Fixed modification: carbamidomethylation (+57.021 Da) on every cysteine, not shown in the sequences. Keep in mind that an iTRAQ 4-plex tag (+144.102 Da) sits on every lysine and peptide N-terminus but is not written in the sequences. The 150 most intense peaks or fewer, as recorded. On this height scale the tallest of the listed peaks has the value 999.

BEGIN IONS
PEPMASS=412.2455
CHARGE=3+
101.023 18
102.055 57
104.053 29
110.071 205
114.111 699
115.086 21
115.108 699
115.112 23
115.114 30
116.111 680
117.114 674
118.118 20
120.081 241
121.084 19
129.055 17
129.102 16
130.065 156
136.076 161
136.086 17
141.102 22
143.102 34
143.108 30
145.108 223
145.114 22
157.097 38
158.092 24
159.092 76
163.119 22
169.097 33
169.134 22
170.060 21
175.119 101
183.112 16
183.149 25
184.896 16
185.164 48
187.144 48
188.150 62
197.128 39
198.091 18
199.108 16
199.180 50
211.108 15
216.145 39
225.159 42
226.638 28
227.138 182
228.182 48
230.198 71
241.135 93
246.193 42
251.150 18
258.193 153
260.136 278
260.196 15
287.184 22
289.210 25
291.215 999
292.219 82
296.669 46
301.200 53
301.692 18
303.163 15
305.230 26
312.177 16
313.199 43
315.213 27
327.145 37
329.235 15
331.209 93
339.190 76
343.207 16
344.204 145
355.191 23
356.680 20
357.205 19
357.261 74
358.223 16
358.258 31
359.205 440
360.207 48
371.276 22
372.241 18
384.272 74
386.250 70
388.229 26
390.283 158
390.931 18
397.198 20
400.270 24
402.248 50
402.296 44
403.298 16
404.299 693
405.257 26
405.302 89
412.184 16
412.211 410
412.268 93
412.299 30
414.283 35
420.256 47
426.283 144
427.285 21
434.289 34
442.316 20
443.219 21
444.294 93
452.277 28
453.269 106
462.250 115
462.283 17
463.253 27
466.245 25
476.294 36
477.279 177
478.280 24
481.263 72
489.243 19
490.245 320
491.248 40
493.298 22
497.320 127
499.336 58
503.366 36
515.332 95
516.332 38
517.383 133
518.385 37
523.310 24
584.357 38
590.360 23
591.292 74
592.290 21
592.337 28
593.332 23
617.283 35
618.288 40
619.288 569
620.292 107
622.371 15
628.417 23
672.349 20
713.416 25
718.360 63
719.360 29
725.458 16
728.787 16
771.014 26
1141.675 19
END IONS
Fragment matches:
291.215: y1 +K
404.299: y2 +L
517.383: y3 +I
260.136: b1 +D
359.205: b2 +V
490.245: b3 +M
619.288: b4 +E
718.360: b5 +V
331.209: a2
462.250: a3
591.292: a4
102.055: immonium E
104.053: immonium M
145.108: tag ion
114.111: reporter ion
115.108: reporter ion
115.112: reporter ion
115.114: reporter ion
116.111: reporter ion
117.114: reporter ion
118.118: reporter ion iso1
292.219: y1 iso1
360.207: b2 iso1
405.302: y2 iso1
463.253: a3 iso1
491.248: b3 iso1
518.385: y3 iso1
592.290: a4 iso1
620.292: b4 iso1
719.360: b5 iso1
Peptide call: DVMEVILK
Confidence: probable, 90%
Modified residues: only the fixed ones
Monoisotopic mass: 1233.7246 Da
Precursor error: -8.1 ppm
Matched intensity: 55%
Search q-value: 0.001
Species: Mus musculus
Order taken from the database: none

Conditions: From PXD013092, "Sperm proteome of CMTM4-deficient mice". Sample: Mus musculus. The sample: material: sperm; itraq mix: Cmtm4 knockout and wild type. Proteolysis: trypsin. These spectra were measured on Q Exactive.